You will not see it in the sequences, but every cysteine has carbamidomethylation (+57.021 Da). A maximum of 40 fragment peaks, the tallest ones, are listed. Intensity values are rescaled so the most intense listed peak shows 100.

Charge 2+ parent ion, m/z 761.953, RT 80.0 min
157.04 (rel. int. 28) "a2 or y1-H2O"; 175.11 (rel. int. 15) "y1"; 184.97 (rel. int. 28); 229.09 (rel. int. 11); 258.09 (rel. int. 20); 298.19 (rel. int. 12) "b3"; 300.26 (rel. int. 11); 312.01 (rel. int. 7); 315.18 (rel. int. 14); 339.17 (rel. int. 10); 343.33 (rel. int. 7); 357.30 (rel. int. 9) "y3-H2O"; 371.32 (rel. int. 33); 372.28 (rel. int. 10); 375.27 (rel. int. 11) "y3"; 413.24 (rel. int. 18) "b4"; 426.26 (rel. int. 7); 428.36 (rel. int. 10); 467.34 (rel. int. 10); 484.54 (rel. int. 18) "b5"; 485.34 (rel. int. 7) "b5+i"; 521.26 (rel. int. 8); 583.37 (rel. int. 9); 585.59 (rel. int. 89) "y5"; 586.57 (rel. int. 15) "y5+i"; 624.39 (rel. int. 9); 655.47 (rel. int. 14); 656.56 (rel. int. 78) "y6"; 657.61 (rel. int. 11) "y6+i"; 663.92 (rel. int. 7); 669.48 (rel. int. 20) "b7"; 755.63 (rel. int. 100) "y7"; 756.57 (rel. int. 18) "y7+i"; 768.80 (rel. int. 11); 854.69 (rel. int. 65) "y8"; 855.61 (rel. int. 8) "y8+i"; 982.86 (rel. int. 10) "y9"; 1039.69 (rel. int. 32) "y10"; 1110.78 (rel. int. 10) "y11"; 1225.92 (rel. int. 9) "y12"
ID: AIIDAGQVVAPLSIR
Assignment confidence: secure
Modifications: none; Calculated monoisotopic mass: 1521.8879 Da; Bonds covered: 10 of 14; Taxon: Methylorubrum extorquens; Neutral mass: 1521.891 Da

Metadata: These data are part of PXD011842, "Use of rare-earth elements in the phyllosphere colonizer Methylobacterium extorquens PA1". Sample: Methylorubrum extorquens PA1. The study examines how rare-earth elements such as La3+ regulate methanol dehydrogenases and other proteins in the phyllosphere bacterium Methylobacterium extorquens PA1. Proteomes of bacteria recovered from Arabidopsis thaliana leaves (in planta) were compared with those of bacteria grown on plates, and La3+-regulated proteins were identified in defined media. Recorded for this sample: strain: PA1; material: bacterial cells. The digest was prepared with trypsin. For these measurements the instrument was Orbitrap Fusion and fragmentation was done by HCD. Expect fragment mass errors of up to 0.5 m/z.